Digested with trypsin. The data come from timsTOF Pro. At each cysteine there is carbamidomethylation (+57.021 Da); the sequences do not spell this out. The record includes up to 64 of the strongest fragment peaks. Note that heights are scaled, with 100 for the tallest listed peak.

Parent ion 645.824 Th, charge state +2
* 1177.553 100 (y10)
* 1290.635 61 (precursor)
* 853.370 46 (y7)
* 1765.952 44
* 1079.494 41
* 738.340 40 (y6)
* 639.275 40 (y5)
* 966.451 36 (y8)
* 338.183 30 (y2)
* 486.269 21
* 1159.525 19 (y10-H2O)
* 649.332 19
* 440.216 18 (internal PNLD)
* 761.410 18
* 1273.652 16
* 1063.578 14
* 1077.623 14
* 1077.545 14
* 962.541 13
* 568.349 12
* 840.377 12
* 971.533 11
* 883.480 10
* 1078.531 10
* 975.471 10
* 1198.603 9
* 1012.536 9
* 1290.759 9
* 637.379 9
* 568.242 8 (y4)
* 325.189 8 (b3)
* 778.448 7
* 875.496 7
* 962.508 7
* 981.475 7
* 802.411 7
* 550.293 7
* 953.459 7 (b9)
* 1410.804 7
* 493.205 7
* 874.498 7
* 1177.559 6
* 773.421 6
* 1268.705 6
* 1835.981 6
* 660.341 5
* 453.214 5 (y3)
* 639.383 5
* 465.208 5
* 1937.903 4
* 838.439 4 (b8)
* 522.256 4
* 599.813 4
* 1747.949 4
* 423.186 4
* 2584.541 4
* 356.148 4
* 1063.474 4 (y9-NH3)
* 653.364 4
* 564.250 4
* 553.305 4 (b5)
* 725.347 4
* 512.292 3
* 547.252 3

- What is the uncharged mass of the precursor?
  M = (m/z − 1.00728) × 2 = 1289.633 Da.

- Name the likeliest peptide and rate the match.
  IPNLDVADDYR (99%)

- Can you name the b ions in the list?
  b3, b5, b8 and b9.

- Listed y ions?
  y2, y3, y4, y5, y6, y7, y8 and y10.

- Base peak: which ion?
  The ion at m/z 1177.553 is y10, corresponding to the last 10 residues (PNLDVADDYR), charge 1+.